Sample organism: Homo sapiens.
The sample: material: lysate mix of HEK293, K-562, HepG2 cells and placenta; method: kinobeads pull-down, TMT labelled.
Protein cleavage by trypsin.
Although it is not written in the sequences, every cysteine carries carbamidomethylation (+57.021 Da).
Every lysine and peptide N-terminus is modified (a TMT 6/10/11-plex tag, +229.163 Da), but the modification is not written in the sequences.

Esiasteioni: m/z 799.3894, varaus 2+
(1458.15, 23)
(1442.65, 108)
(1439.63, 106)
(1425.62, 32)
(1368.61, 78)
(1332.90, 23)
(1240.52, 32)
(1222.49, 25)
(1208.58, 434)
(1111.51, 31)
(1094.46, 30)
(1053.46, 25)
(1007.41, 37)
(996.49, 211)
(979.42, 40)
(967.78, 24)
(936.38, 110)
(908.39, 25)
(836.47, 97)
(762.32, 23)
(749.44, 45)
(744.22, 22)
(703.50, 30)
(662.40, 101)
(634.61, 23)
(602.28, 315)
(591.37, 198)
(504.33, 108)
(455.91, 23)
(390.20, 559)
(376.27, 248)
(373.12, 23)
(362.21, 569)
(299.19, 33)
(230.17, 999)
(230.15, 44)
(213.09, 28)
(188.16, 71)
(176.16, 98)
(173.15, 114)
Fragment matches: {"213.09": "int PD", "230.17": "cleaved tag", "362.21": "a1", "373.12": "int PDC", "376.27": "y1", "390.20": "b1", "504.33": "y2", "591.37": "y3", "602.28": "b3", "662.40": "y4", "749.44": "y5", "762.32": "b4", "836.47": "y6", "936.38": "b6", "979.42": "a7", "996.49": "y7", "1007.41": "b7", "1094.46": "b8", "1111.51": "y8", "1208.58": "y9", "1222.49": "b9"}
Ranking:
* CPDCSSASQK | very high
Mods: only the fixed ones | Calculated monoisotopic mass: 1596.7642 Da | Bonds covered: 9 of 9 | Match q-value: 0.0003 | Source protein: Serine/threonine-protein kinase 33 (STK33, Q9BYT3) | Position in protein: 13-22 | Measured neutral mass: 1596.764 Da